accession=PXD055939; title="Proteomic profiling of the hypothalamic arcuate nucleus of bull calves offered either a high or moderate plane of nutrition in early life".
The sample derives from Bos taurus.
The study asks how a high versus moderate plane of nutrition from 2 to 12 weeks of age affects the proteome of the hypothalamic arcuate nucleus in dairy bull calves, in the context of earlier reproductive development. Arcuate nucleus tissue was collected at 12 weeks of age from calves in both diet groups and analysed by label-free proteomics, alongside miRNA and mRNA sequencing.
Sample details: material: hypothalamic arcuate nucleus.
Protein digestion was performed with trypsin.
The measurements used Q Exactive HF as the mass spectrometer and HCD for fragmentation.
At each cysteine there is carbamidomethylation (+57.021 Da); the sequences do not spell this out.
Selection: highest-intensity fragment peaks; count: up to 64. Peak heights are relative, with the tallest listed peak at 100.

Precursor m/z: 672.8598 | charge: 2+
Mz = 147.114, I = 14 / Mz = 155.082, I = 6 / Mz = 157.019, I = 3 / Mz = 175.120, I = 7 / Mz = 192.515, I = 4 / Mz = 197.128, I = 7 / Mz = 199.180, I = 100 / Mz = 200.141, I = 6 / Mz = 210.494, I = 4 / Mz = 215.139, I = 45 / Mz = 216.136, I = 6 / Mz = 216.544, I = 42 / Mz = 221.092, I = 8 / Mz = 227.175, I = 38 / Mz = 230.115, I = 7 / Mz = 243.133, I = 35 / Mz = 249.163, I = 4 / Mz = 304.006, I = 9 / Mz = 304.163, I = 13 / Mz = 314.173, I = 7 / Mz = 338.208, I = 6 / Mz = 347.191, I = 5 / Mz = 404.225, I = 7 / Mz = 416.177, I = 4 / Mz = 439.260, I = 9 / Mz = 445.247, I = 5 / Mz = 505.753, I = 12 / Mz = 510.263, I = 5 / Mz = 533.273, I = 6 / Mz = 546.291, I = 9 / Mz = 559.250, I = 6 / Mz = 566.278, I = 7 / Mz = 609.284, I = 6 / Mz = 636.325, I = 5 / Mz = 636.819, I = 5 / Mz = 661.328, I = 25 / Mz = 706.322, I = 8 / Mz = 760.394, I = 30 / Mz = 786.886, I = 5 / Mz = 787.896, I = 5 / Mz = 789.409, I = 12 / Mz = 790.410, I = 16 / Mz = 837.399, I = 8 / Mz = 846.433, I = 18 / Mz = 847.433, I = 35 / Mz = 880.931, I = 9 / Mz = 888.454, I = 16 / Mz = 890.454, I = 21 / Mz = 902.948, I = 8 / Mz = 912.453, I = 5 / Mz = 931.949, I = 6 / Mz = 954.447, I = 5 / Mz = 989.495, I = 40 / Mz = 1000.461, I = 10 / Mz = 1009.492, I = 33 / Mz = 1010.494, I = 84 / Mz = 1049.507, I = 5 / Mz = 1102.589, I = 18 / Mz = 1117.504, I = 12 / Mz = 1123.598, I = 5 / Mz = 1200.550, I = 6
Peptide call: EIITQVQETQR
Match confidence: 99%
Modified residues: none | Cleavages seen: 8 of 10 | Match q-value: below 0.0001 | Stretches of unproven order: E1-I2, T9-Q10
Assignments: 215.14 is a2+, 989.50 is y8+, 243.13 is b2+, 760.39 is y6+, 661.33 is y5+, 1102.59 is y9+, 888.45 is y7+, 439.26 is b4-H2O+, 175.12 is y1+, 404.23 is y3+, 338.21 is b3-H2O+, 533.27 is y4+